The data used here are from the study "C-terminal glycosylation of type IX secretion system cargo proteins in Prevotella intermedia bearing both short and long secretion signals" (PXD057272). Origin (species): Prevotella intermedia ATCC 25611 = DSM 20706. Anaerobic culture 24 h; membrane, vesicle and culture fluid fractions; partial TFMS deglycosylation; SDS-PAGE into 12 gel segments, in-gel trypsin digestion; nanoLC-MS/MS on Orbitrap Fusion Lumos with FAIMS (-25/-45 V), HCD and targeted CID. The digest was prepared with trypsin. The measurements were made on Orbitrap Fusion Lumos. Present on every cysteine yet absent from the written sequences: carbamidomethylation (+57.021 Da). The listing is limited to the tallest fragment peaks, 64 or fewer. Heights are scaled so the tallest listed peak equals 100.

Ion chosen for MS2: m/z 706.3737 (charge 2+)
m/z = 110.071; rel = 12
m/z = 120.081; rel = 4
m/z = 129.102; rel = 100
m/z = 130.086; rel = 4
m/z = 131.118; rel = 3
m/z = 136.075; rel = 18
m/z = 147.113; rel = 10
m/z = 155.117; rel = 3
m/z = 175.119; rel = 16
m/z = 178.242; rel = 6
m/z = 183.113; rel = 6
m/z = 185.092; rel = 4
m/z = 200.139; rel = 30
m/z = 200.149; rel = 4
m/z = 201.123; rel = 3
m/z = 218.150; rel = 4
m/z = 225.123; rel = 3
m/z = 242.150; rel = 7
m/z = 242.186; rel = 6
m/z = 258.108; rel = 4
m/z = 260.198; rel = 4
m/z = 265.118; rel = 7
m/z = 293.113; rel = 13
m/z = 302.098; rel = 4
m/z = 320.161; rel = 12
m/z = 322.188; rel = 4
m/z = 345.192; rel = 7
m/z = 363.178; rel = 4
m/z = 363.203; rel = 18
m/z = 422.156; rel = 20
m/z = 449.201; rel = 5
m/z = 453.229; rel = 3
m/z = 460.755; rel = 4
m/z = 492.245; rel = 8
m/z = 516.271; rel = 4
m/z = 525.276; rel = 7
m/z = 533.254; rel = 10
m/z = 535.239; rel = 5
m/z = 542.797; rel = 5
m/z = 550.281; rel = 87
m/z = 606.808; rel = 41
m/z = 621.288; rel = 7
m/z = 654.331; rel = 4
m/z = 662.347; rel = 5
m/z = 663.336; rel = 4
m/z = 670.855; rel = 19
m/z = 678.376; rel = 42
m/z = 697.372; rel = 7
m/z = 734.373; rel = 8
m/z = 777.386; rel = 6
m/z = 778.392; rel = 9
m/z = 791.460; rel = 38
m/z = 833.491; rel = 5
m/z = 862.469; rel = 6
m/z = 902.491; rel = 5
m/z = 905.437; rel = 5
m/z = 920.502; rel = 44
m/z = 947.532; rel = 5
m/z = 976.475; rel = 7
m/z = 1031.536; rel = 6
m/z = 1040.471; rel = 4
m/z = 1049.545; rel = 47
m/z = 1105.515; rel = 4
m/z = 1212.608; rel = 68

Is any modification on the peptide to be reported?
The answer is no.

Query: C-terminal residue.
Arginine (R).

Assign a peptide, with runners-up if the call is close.
* AKYEELKPMFR: 99%

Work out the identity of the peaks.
{"120.081": "imm(F)", "136.075": "imm(Y)", "175.119": "y1", "183.113": "b2-NH3", "200.139": "b2", "242.186": "internal-LK", "265.118": "internal-YE-CO", "293.113": "internal-YE", "322.188": "y2", "345.192": "b3-H2O", "363.203": "b3", "422.156": "internal-YEE", "453.229": "y3", "460.755": "y7++", "492.245": "b4", "516.271": "y8-H2O++", "525.276": "y8++", "533.254": "y4-NH3", "535.239": "internal-YEEL", "550.281": "y4", "606.808": "y9++", "621.288": "b5", "662.347": "y10-NH3++", "670.855": "y10++", "678.376": "y5", "697.372": "precursor-H2O++", "734.373": "b6", "791.460": "y6", "862.469": "b7", "902.491": "y7-H2O", "920.502": "y7", "1031.536": "y8-H2O", "1049.545": "y8", "1212.608": "y9"}